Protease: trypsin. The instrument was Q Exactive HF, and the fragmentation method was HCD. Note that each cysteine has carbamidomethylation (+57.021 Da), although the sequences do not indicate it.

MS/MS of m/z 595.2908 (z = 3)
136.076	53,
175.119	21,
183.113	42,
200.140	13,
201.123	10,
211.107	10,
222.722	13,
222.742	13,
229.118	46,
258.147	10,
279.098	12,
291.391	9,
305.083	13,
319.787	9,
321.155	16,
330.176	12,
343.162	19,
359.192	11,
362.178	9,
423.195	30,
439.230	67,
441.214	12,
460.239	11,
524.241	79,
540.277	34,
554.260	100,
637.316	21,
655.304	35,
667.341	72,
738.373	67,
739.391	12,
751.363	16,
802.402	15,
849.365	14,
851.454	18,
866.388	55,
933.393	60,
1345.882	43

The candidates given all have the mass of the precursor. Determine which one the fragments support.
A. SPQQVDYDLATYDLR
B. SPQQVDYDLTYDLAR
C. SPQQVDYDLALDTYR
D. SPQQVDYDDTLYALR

Answer: C
Compare the matched b and y ions: 8 for A, 7 for B, 10 for C and 6 for D.

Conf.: 0.99
Interpreted peaks:
| m/z | ion |
|---|---|
| 175.119 | y1 |
| 439.230 | y3 |
| 554.260 | y4 |
| 667.341 | y5 |
| 738.373 | y6 |
| 851.454 | y7 |
| 441.214 | b4 |
| 540.277 | b5 |
| 655.304 | b6 |
| 933.393 | b8 |
| 321.155 | y2-NH3 |
| 423.195 | b4-H2O |
| 201.123 | int DL-CO |
| 229.118 | int DL |
| 279.098 | int DY |
| 343.162 | int QVD |
| 136.076 | immonium Y |